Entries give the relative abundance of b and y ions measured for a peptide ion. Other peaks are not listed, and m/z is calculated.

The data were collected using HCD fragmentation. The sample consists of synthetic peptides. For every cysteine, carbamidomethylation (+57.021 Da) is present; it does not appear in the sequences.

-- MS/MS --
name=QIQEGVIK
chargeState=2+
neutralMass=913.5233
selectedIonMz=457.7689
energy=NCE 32
# peak_mz I(rel) assignment
147.1128 999 y1
242.1499 186 b2
260.1969 830 y2
337.1976 51 y6^2
359.2653 85 y3
416.2867 711 y4
545.3293 711 y5
556.2725 17 b5
673.3879 847 y6
768.4250 17 b7
786.4720 119 y7

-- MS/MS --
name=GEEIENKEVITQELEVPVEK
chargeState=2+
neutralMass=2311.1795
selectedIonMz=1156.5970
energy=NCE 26
# peak_mz I(rel) assignment
276.1554 50 y2
472.2766 999 y4
571.3450 150 y5
700.3876 100 y6
813.4716 50 y7
929.4211 100 b8
942.5142 50 y8
999.0437 50 y17^2
1028.4895 150 b9
1070.5729 50 y9
1141.5735 100 b10
1171.6205 150 y10
1284.7046 100 y11
1383.7729 50 y12
1840.9175 50 b16

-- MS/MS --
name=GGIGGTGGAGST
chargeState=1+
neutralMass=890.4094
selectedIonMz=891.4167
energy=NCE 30
# peak_mz I(rel) assignment
207.0975 95 y2
228.1343 95 b3
264.1190 95 y3
285.1557 166 b4
335.1561 143 y4
342.1772 143 b5
392.1776 285 y5
443.2249 309 b6
449.1991 999 y6
500.2463 214 b7
550.2467 547 y7
557.2678 214 b8
607.2682 500 y8
628.3049 690 b9
664.2897 928 y9
685.3264 285 b10
772.3584 380 b11
777.3737 238 y10
834.3952 48 y11

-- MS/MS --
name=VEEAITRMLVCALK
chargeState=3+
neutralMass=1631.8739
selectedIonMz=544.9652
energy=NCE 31
# peak_mz I(rel) assignment
147.1128 120 y1
229.1183 270 b2
260.1969 70 y2
331.2340 30 y3
358.1609 30 b3
429.1980 20 b4
491.2646 80 y4
546.3068 90 y9^2
590.3331 40 y5
602.8489 120 y10^2
638.3674 290 y11^2
702.8887 999 y12^2
767.4100 709 y13^2
834.4576 20 y7
1043.5554 30 b9

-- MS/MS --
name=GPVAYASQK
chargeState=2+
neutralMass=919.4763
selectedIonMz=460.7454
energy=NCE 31
# peak_mz I(rel) assignment
147.1128 50 y1
155.0815 769 b2
254.1499 270 b3
275.1714 70 y2
325.1870 100 b4
334.1741 10 y6^2
362.2034 200 y3
432.2347 110 y8^2
433.2405 210 y4
488.2504 10 b5
596.3038 480 y5
667.3409 999 y6
766.4094 410 y7

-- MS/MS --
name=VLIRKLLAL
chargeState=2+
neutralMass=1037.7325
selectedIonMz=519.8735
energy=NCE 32
# peak_mz I(rel) assignment
132.1019 999 y1
203.1390 945 y2
213.1598 565 b2
413.7973 130 y7^2
418.8076 228 b7^2
454.3262 282 b8^2
470.3393 358 y8^2
482.3449 152 b4
610.4399 326 b5
723.5240 630 b6
826.5873 793 y7
836.6080 890 b7
907.6451 250 b8
939.6713 195 y8

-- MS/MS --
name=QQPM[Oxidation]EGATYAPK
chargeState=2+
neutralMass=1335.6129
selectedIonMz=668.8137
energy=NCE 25
# peak_mz I(rel) assignment
244.1656 140 y2
257.1244 240 b2
315.2027 40 y3
478.2660 20 y4
540.7551 999 y10^2
579.3137 40 y5
650.3508 10 y6
707.3723 80 y7
836.4149 50 y8
983.4503 20 y9
1080.5031 480 y10
1093.4619 10 b10

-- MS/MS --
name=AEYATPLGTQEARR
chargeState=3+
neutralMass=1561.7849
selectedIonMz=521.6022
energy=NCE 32
# peak_mz I(rel) assignment
175.1190 60 y1
201.0870 250 b2
364.1503 60 b3
402.2572 20 y3
409.2174 50 y7^2
435.1874 10 b4
465.7594 40 y8^2
514.2858 669 y9^2
564.8096 360 y10^2
600.3282 519 y11^2
681.8599 999 y12^2
746.3719 40 b7
817.4275 10 y7
1027.5643 20 y9

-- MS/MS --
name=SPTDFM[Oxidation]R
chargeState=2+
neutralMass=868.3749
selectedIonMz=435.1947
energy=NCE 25
# peak_mz I(rel) assignment
175.1190 30 y1
185.0921 270 b2
286.1397 40 b3
292.6285 10 y4^2
322.1544 30 y2
343.1523 80 y5^2
391.6787 999 y6^2
401.1667 30 b4
469.2228 180 y3
584.2497 280 y4
685.2974 579 y5
695.2705 60 b6
782.3502 50 y6